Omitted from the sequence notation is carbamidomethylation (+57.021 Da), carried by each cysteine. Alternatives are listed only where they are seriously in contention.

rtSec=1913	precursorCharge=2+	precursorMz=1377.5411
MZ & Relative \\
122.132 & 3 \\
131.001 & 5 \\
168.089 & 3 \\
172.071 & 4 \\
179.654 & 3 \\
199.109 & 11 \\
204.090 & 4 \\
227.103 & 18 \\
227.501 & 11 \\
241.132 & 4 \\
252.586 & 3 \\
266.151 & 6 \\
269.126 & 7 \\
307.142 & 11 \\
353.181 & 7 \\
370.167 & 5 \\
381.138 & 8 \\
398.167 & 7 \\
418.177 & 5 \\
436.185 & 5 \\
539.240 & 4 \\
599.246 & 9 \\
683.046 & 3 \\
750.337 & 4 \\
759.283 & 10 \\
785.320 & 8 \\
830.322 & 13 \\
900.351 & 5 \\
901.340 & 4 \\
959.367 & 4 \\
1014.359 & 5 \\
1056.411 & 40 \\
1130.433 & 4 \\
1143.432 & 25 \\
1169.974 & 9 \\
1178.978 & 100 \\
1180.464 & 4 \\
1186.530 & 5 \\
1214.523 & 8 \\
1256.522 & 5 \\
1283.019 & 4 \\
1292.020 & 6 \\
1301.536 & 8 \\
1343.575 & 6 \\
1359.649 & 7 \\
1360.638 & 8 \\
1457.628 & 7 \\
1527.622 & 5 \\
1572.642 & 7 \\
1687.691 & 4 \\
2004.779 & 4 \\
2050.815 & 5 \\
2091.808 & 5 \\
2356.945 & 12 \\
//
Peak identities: 172.071 (b2), 199.109 (int(PE-CO)), 227.103 (int(PE)), 241.132 (a3), 266.151 (int(PPA)), 269.126 (b3), 307.142 (y2), 353.181 (int(PPAS)), 381.138 (b4-NH3), 398.167 (b4), 418.177 (y3-H2O), 436.185 (y3), 599.246 (y4), 750.337 (b8), 759.283 (y5), 830.322 (y6), 901.340 (y15-NH3 2+), 959.367 (y7), 1056.411 (y8), 1130.433 (y20 2+), 1143.432 (y9), 1169.974 (y21-H2O 2+), 1178.978 (y21 2+), 1256.522 (y10), 1283.019 (y23-H2O 2+), 1292.020 (y23 2+), 1343.575 (y11), 1457.628 (y12), 1572.642 (y13), 1687.691 (y14), 2004.779 (y17), 2091.808 (y18), 2356.945 (y21)
Potential peptides:
1) GNPEPPASGEMDDNSLSPEACYECK | probable, 90%
Calculated mass: 2753.0891 Da
Error: -7.8 ppm
Intensity explained: 77%
Bond coverage: 19 of 24
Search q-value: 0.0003
From protein: Fibrillin-1 (FBN1, P98133)
Position in protein: 2695-2719
Species: Bos taurus
Observed mass: 2753.068 Da
Stretches of unproven order: G1-N2, P6-A7, G9-M11, C24-K25

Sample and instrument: Sample organism: Bos taurus. Recorded for this sample: strain: Holstein; material: rumen epithelium. Protein digestion was performed with trypsin. Acquisition: HCD on Q Exactive HF.